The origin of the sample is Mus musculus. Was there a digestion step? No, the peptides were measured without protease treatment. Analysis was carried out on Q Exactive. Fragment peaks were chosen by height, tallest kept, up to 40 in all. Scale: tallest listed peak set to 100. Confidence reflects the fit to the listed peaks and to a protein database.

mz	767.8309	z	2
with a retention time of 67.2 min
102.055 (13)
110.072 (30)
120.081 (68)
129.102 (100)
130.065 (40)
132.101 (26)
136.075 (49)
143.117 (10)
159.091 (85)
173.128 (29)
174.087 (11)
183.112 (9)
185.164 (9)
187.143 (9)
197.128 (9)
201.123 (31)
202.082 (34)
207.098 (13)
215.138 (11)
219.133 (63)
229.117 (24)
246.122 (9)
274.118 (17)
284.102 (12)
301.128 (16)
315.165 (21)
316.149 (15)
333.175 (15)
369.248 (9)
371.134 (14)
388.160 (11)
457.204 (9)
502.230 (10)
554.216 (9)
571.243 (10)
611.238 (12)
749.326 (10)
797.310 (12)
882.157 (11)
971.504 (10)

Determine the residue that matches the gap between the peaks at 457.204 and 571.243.
Measured gap 114.039 versus residue mass 114.043: a match to asparagine (N).

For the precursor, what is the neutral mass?
Mass (neutral) 1533.647 Da, computed as (m/z − 1.00728) × 2.

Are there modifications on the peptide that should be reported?
Modifications to report: none.

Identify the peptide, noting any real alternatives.
IDNNNGWDSWNSL (99%)

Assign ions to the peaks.
y1: 132.101
y2: 219.133
y3: 333.175
b2: 229.117
b4: 457.204
b5: 571.243
y3-NH3: 316.149
y4-NH3: 502.230
b5-NH3: 554.216
b6-NH3: 611.238
b7-NH3: 797.310
a2: 201.123
a3: 315.165
internal SWN: 388.160
imm W: 159.091

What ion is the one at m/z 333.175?
Ion: y3. m/z: 333.175. Corresponds to the last 3 residues (NSL), charge 1+.

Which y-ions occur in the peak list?
y1, y2 and y3.

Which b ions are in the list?
b2, b4 and b5.

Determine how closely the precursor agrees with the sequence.
The expected m/z is 767.8315, making the error -0.8 ppm.